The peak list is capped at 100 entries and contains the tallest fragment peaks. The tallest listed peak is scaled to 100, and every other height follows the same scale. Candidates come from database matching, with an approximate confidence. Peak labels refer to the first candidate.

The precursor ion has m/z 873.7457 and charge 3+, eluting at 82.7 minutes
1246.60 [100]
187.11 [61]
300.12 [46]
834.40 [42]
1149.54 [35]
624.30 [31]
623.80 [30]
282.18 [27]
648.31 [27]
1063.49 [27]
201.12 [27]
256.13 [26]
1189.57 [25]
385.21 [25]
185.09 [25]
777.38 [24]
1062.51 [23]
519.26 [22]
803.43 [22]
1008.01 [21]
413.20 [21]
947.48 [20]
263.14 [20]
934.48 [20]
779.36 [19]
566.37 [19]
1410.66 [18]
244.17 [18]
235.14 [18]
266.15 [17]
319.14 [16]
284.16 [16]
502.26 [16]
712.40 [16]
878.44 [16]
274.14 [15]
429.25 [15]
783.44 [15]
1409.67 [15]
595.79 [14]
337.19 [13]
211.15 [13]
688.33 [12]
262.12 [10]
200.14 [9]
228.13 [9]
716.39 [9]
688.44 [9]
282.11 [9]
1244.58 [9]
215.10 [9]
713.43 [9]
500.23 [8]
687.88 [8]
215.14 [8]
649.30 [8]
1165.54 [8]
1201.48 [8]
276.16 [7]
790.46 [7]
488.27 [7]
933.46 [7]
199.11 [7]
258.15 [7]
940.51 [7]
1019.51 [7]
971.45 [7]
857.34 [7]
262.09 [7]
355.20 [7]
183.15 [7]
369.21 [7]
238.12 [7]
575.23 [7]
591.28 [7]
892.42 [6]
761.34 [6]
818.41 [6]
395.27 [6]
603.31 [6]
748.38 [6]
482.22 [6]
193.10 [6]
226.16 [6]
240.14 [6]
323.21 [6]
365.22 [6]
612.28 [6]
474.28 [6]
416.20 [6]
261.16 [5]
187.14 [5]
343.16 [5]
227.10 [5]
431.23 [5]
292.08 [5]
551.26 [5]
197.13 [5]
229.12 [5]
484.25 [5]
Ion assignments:
* 276.16 = y2 +EK
* 834.40 = y6
* 947.48 = y7 +I
* 1062.51 = y8 +D
* 1149.54 = y9 +S
* 1246.60 = y10 +P
* 623.80 = y10^2
* 187.11 = b2 +SV
* 274.14 = b3 +S
* 488.27 = b5 +LT
* 648.31 = b6 +C(cam)
* 892.42 = b8 +MI
* 1063.49 = b10 +NG
* 258.15 = y2-H2O
* 256.13 = b3-H2O
* 369.21 = b4-H2O
* 282.11 = int PSD-H2O
* 300.12 = int PSD
* 319.14 = int NGF
* 413.20 = int PSDI
* 416.20 = int MING
* 500.23 = int PSDIS
* 624.30 = y10^2+i
Interpretation: SVSLTC(cam)MINGFYPSDISVE(cam)WEK, 20%; or SVSLTC(cam)MINGFYPSDISVEWE(cam)K, 5%
The fragments leave the site open.
Observed mass: 2618.215 Da

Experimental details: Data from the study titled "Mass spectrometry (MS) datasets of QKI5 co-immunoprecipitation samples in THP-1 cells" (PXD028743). The sample was prepared from Homo sapiens. Sample conditions: strain: THP-1; material: nuclear lysate; treatment: anti-QKI5 immunoprecipitation. The peptides result from digestion with trypsin. MS/MS on Q Exactive, fragmentation by HCD.